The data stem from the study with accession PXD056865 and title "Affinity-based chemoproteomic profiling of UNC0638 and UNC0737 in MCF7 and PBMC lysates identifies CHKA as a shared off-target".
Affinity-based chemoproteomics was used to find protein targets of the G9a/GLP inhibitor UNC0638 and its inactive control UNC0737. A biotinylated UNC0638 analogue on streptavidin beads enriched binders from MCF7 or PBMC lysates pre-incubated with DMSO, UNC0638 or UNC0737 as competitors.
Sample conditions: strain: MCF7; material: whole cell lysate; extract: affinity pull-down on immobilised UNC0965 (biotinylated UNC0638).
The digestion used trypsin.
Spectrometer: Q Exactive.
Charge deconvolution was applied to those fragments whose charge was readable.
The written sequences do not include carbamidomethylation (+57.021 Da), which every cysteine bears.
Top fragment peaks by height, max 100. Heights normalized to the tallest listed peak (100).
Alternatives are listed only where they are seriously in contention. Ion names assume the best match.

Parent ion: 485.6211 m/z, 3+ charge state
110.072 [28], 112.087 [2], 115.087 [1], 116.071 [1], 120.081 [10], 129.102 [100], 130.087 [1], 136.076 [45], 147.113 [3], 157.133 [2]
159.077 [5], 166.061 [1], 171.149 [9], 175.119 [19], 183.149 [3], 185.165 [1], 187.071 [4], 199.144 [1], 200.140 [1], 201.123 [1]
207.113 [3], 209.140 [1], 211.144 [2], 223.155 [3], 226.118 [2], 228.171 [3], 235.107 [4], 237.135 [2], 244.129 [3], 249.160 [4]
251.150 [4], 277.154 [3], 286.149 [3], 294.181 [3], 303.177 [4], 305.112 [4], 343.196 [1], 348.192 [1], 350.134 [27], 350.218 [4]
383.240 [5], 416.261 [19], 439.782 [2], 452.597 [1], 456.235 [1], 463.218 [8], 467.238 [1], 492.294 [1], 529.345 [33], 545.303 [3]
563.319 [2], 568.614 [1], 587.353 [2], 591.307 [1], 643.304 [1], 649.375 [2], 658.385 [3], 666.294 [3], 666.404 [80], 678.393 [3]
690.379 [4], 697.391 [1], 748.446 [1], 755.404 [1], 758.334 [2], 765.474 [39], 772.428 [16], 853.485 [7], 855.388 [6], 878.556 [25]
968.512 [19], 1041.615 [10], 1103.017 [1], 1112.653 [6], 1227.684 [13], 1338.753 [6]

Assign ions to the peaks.
  110.07 H immonium
  112.09 R-17 immonium
  136.08 Y immonium
  159.08 DA-28 internal
  175.12 y1
  187.07 DA internal
  207.11 AY-28 internal
  209.14 VH-28 internal
  211.14 b2-17
  223.16 HL-28 internal
  228.17 b2
  235.11 AY internal
  237.14 VH internal
  244.13 KD internal
  249.16 YL-28 internal
  251.15 HL internal
  277.15 YL internal
  286.15 y2-17
  303.18 y2
  343.20 b3
  348.19 AYL internal
  350.13 DAY internal
  350.22 LVH internal
  383.24 y6(2+)
  416.26 y3
  439.78 y7(2+)
  452.60 y11(3+)
  463.22 DAYL internal
  492.29 HLIQ internal
  529.35 y4
  649.38 y5-17
  666.40 y5
  678.39 y11(2+)
  690.38 b6
  748.45 y6-17
  765.47 y6
  772.43 b7-17
  878.56 y7
  1041.62 y8
  1112.65 y9
  1227.68 y10
  1338.75 y11-17

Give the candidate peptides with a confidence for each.
- VKDAYLVHLIQR [confident]